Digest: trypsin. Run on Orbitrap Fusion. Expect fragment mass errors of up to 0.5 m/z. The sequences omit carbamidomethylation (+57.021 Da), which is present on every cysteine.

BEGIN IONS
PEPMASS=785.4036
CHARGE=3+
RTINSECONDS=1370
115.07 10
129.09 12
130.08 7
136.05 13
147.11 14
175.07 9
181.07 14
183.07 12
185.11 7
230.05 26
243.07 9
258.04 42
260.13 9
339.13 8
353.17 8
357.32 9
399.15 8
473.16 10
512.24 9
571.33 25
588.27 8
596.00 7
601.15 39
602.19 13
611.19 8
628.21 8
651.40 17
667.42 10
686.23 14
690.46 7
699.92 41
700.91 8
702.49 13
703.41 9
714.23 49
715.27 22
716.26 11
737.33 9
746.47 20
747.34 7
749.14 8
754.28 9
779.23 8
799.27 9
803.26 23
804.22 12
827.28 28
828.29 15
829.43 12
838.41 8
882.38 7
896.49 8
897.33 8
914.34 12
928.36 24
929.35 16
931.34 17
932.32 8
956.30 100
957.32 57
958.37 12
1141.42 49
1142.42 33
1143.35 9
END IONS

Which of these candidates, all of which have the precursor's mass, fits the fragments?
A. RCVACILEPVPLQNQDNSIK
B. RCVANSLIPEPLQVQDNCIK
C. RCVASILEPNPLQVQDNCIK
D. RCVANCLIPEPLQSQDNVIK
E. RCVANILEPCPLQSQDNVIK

RCVANILEPCPLQSQDNVIK, listed as E. b and y ions with a match: 4 for A, 4 for B, 3 for C, 10 for D and 16 for E.

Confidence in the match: 99%
Identified fragments: 147.11 = y1 | 260.13 = y2 | 473.16 = y4 | 588.27 = y5 | 716.26 = y6 | 803.26 = y7 | 931.34 = y8 | 1141.42 = y10 | 571.33 = y10++ | 651.40 = y11++ | 699.92 = y12++ | 601.15 = b5 | 714.23 = b6 | 827.28 = b7 | 956.30 = b8 | 243.07 = y2-NH3 | 914.34 = y8-NH3 | 686.23 = a6 | 928.36 = a8 | 779.23 = p-H2O+++ | 602.19 = b5 13C | 715.27 = b6 13C | 804.22 = y7 13C | 828.29 = b7 13C | 932.32 = y8 13C | 957.32 = b8 13C | 1142.42 = y10 13C